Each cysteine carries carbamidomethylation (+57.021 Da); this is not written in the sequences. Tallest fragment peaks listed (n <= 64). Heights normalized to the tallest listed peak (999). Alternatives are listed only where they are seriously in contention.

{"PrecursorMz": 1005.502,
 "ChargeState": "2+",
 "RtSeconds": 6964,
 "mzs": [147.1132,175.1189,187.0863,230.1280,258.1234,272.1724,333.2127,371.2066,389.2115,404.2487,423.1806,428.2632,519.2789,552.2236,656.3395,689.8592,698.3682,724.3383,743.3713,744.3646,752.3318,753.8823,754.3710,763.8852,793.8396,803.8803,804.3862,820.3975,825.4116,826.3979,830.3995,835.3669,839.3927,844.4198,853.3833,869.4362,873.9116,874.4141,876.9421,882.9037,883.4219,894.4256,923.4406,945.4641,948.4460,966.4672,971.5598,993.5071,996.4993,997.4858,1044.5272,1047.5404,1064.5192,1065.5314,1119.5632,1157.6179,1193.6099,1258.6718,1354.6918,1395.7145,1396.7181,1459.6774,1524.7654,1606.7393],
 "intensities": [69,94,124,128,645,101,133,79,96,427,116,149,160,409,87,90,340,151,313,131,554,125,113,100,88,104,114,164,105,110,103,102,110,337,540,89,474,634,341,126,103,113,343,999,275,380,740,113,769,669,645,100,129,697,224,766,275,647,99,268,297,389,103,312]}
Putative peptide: AWLDEHTLVTTSHDASVK 99%
Modifications: none
Formula: C88H136N24O30
Theoretical neutral mass: 2008.9854 Da
Bonds covered: 16 of 17
Precursor neutral mass: 2008.989 Da
Stretches of unproven order: A1-W2
Peak annotations: 147.11 is y1 | 230.13 is a2 | 258.12 is b2 | 333.21 is y3 | 371.21 is b3 | 404.25 is y4 | 519.28 is y5 | 656.34 is y6 | 689.86 is y13-NH3 2+ | 698.37 is y13 2+ | 724.34 is a6 | 743.37 is y7 | 752.33 is b6 | 753.88 is y14-H2O 2+ | 754.37 is y14-NH3 2+ | 803.88 is b14 2+ | 804.39 is b14 2+ isotope | 820.40 is y15 2+ | 826.40 is y8-H2O | 830.40 is b15-H2O 2+ | 835.37 is b7-H2O | 839.39 is b15 2+ | 844.42 is y8 | 853.38 is b7 | 873.91 is b16-H2O 2+ | 874.41 is b16-H2O 2+ isotope | 876.94 is y16 2+ | 882.90 is b16 2+ | 923.44 is b17-H2O 2+ | 945.46 is y9 | 948.45 is b8-H2O | 966.47 is b8 | 996.50 is prec-H2O 2+ | 1044.53 is y10 | 1047.54 is b9-H2O | 1065.53 is b9 | 1157.62 is y11 | 1258.67 is y12 | 1395.71 is y13 | 1396.72 is y13 isotope | 1524.77 is y14 | 1606.74 is b14

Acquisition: Sample organism: Homo sapiens. Fragmentation by HCD.